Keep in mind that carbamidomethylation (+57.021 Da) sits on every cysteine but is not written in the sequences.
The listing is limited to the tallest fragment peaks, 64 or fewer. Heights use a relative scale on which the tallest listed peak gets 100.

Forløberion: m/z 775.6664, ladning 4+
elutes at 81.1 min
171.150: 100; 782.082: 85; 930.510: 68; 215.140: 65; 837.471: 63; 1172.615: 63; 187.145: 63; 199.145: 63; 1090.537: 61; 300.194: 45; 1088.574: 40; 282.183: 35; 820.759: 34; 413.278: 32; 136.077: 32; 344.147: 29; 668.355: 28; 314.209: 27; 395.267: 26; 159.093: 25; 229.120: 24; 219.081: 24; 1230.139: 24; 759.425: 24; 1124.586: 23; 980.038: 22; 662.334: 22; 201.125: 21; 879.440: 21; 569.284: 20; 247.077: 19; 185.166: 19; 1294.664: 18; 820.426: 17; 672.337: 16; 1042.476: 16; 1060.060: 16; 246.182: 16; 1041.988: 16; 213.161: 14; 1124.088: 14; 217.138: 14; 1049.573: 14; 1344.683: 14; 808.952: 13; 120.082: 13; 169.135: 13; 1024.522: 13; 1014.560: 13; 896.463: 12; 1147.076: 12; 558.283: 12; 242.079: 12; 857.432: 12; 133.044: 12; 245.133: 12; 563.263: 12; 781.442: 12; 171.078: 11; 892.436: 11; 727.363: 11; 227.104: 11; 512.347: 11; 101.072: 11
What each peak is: 246.182 is y2 | 1014.560 is y9 | 759.425 is y13(2+) | 808.952 is y14(2+) | 837.471 is y15(2+) | 930.510 is y16(2+) | 980.038 is y17(2+) | 1060.060 is y18(2+) | 1088.574 is y19(2+) | 1124.088 is y20(2+) | 1172.615 is y21(2+) | 782.082 is y21(3+) | 1230.139 is y22(2+) | 820.426 is y22(3+) | 1294.664 is y23(2+) | 896.463 is y24(3+) | 199.145 is b2 | 300.194 is b3 | 413.278 is b4 | 512.347 is b5 | 282.183 is b3-H2O | 395.267 is b4-H2O | 171.150 is a2 | 185.166 is internal LV-CO | 187.145 is internal TL-CO | 201.125 is internal VT | 213.161 is internal LV | 215.140 is internal TL | 229.120 is internal VE | 314.209 is internal VTL | 344.147 is internal VED | 133.044 is C(cam) immonium | 136.077 is Y immonium | 159.093 is W immonium | 820.759 is y22(3+)+i | 1124.586 is y20(2+)+i
Likeliest peptide: VVTLVEDPAGCVWGVAYRLPVGKEEEVK
How sure: 0.99
Alternative assignments: none close
Modified residues: only the fixed ones; Theoretical neutral mass: 3098.6111 Da; Error: +8.2 ppm; Share of listed intensity explained: 72%; Backbone bonds with an ion: 16 of 27; Source protein: Glutathione-specific gamma-glutamylcyclotransferase 2 (CHAC2, Q8WUX2); Residues: 49-76; Order not shown by the fragments: A16-L19, P20-E26, V27-K28

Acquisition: Organism: Homo sapiens. Recorded for this sample: extract: whole proteome; method: triplex SILAC (light/medium/heavy), basic reversed-phase fractionation, Q Exactive; silac mix: light DMSO, medium lenalidomide 1 uM, heavy lenalidomide 10 uM; fraction: 22. Proteins were cut into peptides with trypsin. Ion dissociation was performed by HCD.